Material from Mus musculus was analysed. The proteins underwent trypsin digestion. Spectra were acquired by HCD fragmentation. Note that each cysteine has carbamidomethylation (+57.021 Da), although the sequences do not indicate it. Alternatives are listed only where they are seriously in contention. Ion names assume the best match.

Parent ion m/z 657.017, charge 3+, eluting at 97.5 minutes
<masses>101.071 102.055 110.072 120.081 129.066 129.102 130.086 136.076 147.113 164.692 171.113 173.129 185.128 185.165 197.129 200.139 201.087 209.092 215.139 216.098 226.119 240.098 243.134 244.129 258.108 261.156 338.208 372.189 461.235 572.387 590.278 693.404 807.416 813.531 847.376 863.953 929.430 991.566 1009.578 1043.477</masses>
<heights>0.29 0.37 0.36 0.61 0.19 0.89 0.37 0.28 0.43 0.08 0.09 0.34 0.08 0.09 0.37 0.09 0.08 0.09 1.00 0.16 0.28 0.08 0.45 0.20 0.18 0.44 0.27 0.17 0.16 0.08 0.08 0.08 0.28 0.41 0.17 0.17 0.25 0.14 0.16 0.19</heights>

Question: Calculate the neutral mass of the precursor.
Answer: Using (m/z − 1.00728) × 3, the mass is 1968.029 Da.

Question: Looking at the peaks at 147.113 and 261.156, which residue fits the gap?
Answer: With a residue mass of 114.043, asparagine (N) matches the gap of 114.043.

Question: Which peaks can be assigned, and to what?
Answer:
m/z 101.07: Imm-Q
m/z 102.06: a1
m/z 129.10: y1-H2O
m/z 130.09: y1-NH3
m/z 147.11: y1
m/z 171.11: internal GL
m/z 185.13: internal LA
m/z 201.09: internal EA
m/z 215.14: a2
m/z 240.10: internal EQ-H2O
m/z 243.13: b2
m/z 244.13: y2-NH3
m/z 258.11: internal EQ
m/z 261.16: y2
m/z 338.21: b3-H2O
m/z 372.19: y3-H2O
m/z 461.24: y4
m/z 590.28: y5
m/z 693.40: b6-H2O
m/z 807.42: y14 2+
m/z 847.38: y7
m/z 863.95: y15 2+
m/z 991.57: b9-H2O
m/z 1009.58: b9

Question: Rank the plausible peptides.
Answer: ELLAQRLQGLEQEAENK
Probability correct: 99%

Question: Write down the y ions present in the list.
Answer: y1, y2, y4, y5, y7, y14 and y15.

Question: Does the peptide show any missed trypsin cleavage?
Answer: The number of missed sites is 1: after R6.